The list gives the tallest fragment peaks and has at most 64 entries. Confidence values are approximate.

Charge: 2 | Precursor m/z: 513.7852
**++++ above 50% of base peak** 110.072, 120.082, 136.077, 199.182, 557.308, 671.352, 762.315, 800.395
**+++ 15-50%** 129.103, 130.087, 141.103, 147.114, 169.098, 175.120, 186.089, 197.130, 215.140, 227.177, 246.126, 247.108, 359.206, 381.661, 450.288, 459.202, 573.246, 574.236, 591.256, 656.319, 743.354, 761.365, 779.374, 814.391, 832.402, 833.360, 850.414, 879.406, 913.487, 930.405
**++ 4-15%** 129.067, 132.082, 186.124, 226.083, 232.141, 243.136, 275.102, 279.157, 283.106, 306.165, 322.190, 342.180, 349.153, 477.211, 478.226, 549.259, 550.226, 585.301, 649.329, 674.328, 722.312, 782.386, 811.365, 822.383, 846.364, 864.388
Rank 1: LLENPTPSR (firm, 99%)
Molecular formula: C44H75N13O15
Theoretical neutral mass: 1025.5506 Da
Precursor error: +5.1 ppm
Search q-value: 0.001
Precursor neutral mass: 1025.556 Da
Matched peaks: {"y1+": 175.120, "a2+": 199.182, "b2+": 227.177, "y5++": 279.157, "y3-NH3+": 342.180, "y3+": 359.206, "y5+": 557.308, "y6+": 671.352, "y7-H2O+": 782.386, "y7+": 800.395, "y8+": 913.487}

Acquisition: organism=Bombyx mori. Experimental condition: material: whole animal; time: egg, freshly laid (white); stage: egg. Cleaved with trypsin. Acquired on Orbitrap Exploris 480 with HCD.